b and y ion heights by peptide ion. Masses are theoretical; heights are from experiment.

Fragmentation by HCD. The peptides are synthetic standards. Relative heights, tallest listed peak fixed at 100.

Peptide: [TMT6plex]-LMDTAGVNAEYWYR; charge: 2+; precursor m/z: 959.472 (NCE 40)
[175.12,89] y1
[338.18,16] y2
[343.25,96] b1
[474.29,28] b2
[524.26,17] y3
[589.32,100] b3
[687.32,46] y4
[690.37,31] b4
[761.41,38] b5
[818.43,78] b6
[917.50,18] b7
[1001.45,8] y7
[1031.54,15] b8
[1102.58,11] b9
[1157.54,9] y9
[1231.62,15] b10
[1329.62,28] y11

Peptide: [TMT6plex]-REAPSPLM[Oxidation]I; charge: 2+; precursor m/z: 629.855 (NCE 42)
[132.10,9] y1
[279.14,35] y2
[342.21,16] b4 2+
[385.72,62] b5 2+
[386.27,20] b1
[392.22,3] y3
[434.25,84] b6 2+
[489.27,6] y4
[490.79,100] b7 2+
[515.31,17] b2
[564.31,6] b8 2+
[586.35,23] b3
[683.40,5] b4
[770.44,48] b5
[867.49,7] b6
[980.57,15] b7

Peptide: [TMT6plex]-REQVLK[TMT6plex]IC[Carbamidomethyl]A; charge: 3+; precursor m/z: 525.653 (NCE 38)
[193.64,15] b1 2+
[250.09,100] y2
[258.16,25] b2 2+
[322.19,33] b3 2+
[363.17,21] y3
[371.72,25] b4 2+
[428.27,21] b5 2+
[515.31,27] b2
[606.90,97] b6 2+
[643.37,7] b3
[663.44,16] b7 2+
[720.43,48] y4
[742.44,13] b4
[833.51,34] y5
[855.52,19] b5
[1060.64,9] y7

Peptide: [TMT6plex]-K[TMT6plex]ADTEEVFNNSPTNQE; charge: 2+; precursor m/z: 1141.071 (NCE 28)
[276.12,4] y2
[390.16,9] y3
[491.21,2] y4
[587.43,9] b1
[588.26,100] y5
[658.47,5] b2
[675.29,23] y6
[689.88,4] b8 2+
[746.91,8] b9 2+
[773.49,25] b3
[789.34,6] y7
[803.93,16] b10 2+
[847.44,37] b11 2+
[874.54,3] b4
[895.97,2] b12 2+
[903.38,7] y8
[946.49,11] b13 2+
[1003.52,24] b14 2+
[1050.45,9] y9
[1067.54,35] b15 2+
[1149.52,1] y10
[1231.69,24] b7
[1378.76,13] b8
[1492.80,8] b9
[1508.65,1] y13
[1606.85,8] b10
[1693.88,12] b11

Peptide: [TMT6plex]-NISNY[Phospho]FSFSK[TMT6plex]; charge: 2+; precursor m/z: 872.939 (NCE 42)
[344.21,100] b1
[376.28,28] y1
[457.30,29] b2
[463.31,26] y2
[544.33,14] b3
[610.38,13] y3
[658.37,18] b4
[697.41,14] y4
[844.48,8] y5
[901.40,5] b5
[1048.47,2] b6
[1087.51,2] y6
[1201.55,2] y7
[1288.58,2] y8

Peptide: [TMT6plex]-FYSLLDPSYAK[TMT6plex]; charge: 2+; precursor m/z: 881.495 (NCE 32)
[376.28,13] y1
[377.24,17] b1
[447.31,9] y2
[540.30,12] b2
[610.38,5] y3
[627.33,14] b3
[697.41,3] y4
[740.42,16] b4
[794.46,100] y5
[853.50,14] b5
[909.49,14] y6
[968.53,70] b6
[1022.57,8] y7
[1135.66,3] y8
[1152.61,2] b8
[1222.69,5] y9
[1315.68,1] b9
[1385.75,5] y10
[1386.71,4] b10

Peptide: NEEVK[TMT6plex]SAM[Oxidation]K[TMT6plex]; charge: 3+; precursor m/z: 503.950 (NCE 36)
[244.09,100] b2
[262.16,11] y2 2+
[297.68,6] y3 2+
[373.14,69] b3
[376.28,95] y1
[519.82,76] y5 2+
[523.31,84] y2
[569.36,45] y6 2+
[594.35,24] y3
[633.88,39] y7 2+
[681.38,53] y4
[698.40,6] y8 2+

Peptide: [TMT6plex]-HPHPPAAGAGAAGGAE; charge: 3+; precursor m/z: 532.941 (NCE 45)
[148.06,51] y1
[219.10,15] y2
[301.17,25] b3 2+
[349.70,12] b4 2+
[367.23,48] b1
[398.23,4] b5 2+
[433.75,18] b6 2+
[464.28,5] b2
[469.26,11] b7 2+
[497.77,27] b8 2+
[533.29,21] b9 2+
[561.80,100] b10 2+
[597.32,43] b11 2+
[601.34,75] b3
[632.84,3] b12 2+
[661.35,2] b13 2+
[698.39,2] b4

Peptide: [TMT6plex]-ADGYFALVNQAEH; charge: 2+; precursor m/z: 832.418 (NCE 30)
[156.08,100] y1
[285.12,26] y2
[301.21,7] b1
[356.16,24] y3
[416.23,26] b2
[598.26,22] y5
[636.32,16] b4
[697.33,9] y6
[783.39,27] b5
[810.41,5] y7
[854.42,58] b6
[881.45,4] y8
[967.51,69] b7
[1066.58,46] b8
[1180.62,21] b9
[1248.60,5] y11
[1308.68,19] b10
[1379.72,14] b11
[1508.76,23] b12

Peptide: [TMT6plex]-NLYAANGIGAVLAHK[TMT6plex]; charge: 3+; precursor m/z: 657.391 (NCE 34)
[257.17,46] y2 2+
[292.69,30] y3 2+
[344.21,6] b1
[349.23,26] y4 2+
[376.28,69] y1
[398.77,14] y5 2+
[434.28,7] y6 2+
[457.30,13] b2
[462.80,18] y7 2+
[513.33,100] y2
[519.34,2] y8 2+
[547.85,3] y9 2+
[584.37,90] y3
[604.87,2] y10 2+
[620.36,20] b3
[640.39,2] y11 2+
[675.91,1] y12 2+
[691.40,30] b4
[697.46,64] y4
[757.44,1] y13 2+
[762.43,27] b5
[796.52,17] y5
[797.95,2] b14 2+
[867.56,5] y6
[876.48,14] b6
[924.58,30] y7
[933.50,60] b7
[1046.58,12] b8
[1094.69,2] y9
[1103.60,9] b9
[1174.64,18] b10
[1273.71,9] b11
[1386.79,3] b12
[1457.83,2] b13